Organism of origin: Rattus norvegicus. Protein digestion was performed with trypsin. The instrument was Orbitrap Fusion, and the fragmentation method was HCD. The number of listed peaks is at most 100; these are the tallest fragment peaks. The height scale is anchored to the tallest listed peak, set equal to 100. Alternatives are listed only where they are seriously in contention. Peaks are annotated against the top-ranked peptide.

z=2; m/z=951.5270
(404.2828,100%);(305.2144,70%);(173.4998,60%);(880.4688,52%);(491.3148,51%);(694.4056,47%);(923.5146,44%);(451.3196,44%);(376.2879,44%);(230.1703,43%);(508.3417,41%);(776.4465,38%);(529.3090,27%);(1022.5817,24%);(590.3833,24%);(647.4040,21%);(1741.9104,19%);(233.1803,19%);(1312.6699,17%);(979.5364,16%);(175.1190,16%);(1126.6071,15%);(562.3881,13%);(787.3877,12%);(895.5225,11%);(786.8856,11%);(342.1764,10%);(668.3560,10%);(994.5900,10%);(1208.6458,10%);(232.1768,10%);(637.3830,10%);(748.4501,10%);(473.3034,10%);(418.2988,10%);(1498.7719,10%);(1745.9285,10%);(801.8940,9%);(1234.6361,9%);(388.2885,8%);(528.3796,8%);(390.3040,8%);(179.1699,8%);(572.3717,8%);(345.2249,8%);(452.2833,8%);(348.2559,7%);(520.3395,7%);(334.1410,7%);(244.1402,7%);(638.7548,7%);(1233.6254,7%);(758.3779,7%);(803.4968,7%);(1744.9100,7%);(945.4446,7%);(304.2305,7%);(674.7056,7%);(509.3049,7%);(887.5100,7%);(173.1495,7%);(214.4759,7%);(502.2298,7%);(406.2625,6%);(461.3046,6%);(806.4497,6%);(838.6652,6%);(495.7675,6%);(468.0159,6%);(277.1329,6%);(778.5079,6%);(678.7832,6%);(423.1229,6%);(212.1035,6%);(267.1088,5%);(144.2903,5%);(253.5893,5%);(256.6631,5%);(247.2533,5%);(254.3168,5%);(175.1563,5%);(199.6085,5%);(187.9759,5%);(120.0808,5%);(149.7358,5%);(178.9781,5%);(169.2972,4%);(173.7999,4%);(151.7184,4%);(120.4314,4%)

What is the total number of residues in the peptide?
Number of residues: 13.

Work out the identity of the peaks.
451.3196 → y1 +K[+304.2071]
508.3417 → y2 +G
637.3830 → y3 +E
694.4056 → y4 +G
880.4688 → y6 +GE
979.5364 → y7 +V
1126.6071 → y8 +F
1312.6699 → y10 +GE
1498.7719 → y12 +SV
404.2828 → b1 +[+304.2071]-V
491.3148 → b2 +S
590.3833 → b3 +V
647.4040 → b4 +G
776.4465 → b5 +E
923.5146 → b6 +F
1022.5817 → b7 +V
1208.6458 → b9 +GE
473.3034 → b2-18
572.3717 → b3-18
376.2879 → a1
562.3881 → a3
748.4501 → a5
895.5225 → a6
994.5900 → a7
334.1410 → int(GEF)
120.0808 → immonium F
305.2144 → whole tag

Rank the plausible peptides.
[+304.2071]-VSVGEFVGEGEGK[+304.2071] (99%)

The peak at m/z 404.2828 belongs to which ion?
The peak at m/z 404.2828 belongs to b1, i.e. the first residue (V), charge 1+.

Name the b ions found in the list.
b1, b2, b3, b4, b5, b6, b7 and b9.

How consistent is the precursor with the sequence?
Theory gives m/z 951.5268; the error is then +0.2 ppm.

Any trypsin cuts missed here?
Zero.